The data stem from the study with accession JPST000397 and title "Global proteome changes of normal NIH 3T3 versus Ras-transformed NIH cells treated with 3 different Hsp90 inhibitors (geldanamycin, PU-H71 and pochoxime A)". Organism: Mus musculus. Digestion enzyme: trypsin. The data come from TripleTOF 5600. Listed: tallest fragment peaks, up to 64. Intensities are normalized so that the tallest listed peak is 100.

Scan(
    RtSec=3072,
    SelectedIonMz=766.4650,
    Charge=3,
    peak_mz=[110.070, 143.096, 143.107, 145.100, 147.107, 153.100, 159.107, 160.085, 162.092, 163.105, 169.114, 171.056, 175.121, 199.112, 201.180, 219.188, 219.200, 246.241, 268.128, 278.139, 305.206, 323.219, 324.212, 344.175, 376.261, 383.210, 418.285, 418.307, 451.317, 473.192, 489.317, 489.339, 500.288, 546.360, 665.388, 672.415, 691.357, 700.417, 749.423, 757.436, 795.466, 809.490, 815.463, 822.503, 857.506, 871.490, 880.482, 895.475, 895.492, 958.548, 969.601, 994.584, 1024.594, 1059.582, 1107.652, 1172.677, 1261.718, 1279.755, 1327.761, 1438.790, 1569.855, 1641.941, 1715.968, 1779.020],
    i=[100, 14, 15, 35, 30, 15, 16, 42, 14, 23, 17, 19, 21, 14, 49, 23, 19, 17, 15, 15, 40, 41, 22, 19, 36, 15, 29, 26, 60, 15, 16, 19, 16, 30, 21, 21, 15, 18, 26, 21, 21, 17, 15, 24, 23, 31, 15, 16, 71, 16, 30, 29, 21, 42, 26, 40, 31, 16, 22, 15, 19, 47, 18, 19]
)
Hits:
- (+304.21)-AIGPHDVLATLLNNLK(+304.21) [good]
Molecular formula: C90[13C]14H177N27[15N]2O28
Mass error: +0.2 ppm
Explained intensity: 24%
Cleavages seen: 7 of 15
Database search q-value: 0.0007
Organism: Mus musculus
Observed mass: 2296.373 Da
Stretches of unproven order: A1-I2, P4-D6, A9-T10, L11-L15
Peak annotations: 110.07 [immonium H], 451.32 [y1], 489.34 [b2], 546.36 [b3], 895.49 [b6], 994.58 [b7], 1107.65 [b8], 1261.72 [b10-H2O], 1279.76 [b10], 1715.97 [b14-H2O]